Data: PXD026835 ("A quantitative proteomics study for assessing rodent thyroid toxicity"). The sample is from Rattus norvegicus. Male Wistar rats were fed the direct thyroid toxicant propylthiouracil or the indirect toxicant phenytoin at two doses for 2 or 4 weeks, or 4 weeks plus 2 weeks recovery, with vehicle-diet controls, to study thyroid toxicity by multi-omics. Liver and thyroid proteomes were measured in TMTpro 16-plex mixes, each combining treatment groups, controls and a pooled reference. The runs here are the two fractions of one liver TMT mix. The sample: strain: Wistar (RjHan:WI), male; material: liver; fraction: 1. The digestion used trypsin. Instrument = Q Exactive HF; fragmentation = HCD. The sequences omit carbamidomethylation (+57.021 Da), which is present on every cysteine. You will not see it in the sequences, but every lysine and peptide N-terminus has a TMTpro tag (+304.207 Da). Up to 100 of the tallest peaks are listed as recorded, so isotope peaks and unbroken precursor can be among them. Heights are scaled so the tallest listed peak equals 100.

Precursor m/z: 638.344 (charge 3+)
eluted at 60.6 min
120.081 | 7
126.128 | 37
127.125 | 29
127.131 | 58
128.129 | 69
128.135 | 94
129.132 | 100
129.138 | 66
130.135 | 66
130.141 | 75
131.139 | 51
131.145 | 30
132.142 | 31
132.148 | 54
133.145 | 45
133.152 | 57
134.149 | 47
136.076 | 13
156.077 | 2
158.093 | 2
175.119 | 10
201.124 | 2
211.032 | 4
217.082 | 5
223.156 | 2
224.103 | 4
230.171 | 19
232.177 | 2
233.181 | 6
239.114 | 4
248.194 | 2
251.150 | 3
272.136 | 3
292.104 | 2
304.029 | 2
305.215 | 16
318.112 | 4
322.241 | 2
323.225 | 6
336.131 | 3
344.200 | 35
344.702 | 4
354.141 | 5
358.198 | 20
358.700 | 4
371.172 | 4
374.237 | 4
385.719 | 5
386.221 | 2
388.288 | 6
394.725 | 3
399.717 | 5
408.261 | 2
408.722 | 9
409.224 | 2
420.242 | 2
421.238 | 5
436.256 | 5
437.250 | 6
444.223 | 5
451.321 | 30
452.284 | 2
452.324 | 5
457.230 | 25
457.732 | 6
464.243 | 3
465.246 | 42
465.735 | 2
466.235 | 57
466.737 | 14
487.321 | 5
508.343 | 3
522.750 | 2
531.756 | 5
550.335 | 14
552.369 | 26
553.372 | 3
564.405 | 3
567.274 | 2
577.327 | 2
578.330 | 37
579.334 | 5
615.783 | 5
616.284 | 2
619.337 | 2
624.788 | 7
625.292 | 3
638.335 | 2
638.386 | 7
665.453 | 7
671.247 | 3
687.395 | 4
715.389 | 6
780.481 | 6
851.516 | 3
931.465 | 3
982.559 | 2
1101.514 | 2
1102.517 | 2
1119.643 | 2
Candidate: CLHTDMADITK (confident, 99%)
Modifications: only the fixed ones | Molecular formula: C69[13C]14H139N17[15N]4O25S2 | Calculated monoisotopic mass: 1912.0043 Da | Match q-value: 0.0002 | Order not fixed by the main ion series: none
Fragment matches: 126.13 reporter, 127.13 reporter, 127.13 reporter, 128.13 reporter, 128.14 reporter, 129.13 reporter, 129.14 reporter, 130.14 reporter, 130.14 reporter, 131.14 reporter, 131.15 reporter, 132.14 reporter, 132.15 reporter, 133.15 reporter, 133.15 reporter, 134.15 reporter, 217.08 int(TD), 223.16 int(LH-CO), 239.11 int(HT), 251.15 int(LH), 305.22 intact tag, 318.11 int(DMA), 336.13 int(HTD-H2O), 354.14 int(HTD), 358.20 b3 2+, 358.70 b3 2+ iso1, 399.72 b4-H2O 2+, 408.72 b4 2+, 409.22 b4 2+ iso1, 437.25 a1, 451.32 y1, 452.32 y1 iso1, 457.23 b5-H2O 2+, 457.73 b5-H2O 2+ iso1, 465.25 b1, 466.24 b5 2+, 466.74 b5 2+ iso1, 522.75 b6-H2O 2+, 531.76 b6 2+, 550.34 a2, 552.37 y2, 553.37 y2 iso1, 567.27 b7 2+, 578.33 b2, 579.33 b2 iso1, 615.78 b8-H2O 2+, 616.28 b8-H2O 2+ iso1, 624.79 b8 2+, 625.29 b8 2+ iso1, 665.45 y3, 687.40 a3, 715.39 b3, 780.48 y4, 851.52 y5, 931.47 b5, 982.56 y6